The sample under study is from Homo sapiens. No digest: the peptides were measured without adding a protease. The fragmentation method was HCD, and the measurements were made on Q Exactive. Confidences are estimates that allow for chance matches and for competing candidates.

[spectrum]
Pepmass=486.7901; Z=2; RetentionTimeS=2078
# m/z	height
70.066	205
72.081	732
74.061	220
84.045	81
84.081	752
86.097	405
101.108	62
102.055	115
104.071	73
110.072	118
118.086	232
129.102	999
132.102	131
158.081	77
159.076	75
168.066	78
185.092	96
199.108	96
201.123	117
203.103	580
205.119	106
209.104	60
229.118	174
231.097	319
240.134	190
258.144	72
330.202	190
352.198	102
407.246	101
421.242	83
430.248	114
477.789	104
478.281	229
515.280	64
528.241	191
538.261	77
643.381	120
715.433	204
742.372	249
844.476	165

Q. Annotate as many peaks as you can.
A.
ion	m/z
y1 +L	132.102
y3 +PT	330.202
y7	715.433
y8 +E	844.476
b2 +KE	258.144
b5 +SGL	515.280
b6 +K	643.381
b8++ +PT	421.242
b2-H2O	240.134
a1	101.108
p-H2O++	477.789
p-NH3++	478.281
imm(P)	70.066
imm(T)	74.061
imm(E-H2O)	84.045
imm(K-NH3)	84.081
imm(L/I)	86.097
imm(E)	102.055

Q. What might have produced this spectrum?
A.
- KESGLKPTL (confidence 99%)

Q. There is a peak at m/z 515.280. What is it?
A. m/z 515.280: b5, the first 5 residues (KESGL), charge 1+.

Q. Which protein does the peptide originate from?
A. Zinc finger protein 106 (ZNF106, Q9H2Y7), residues 770 to 778.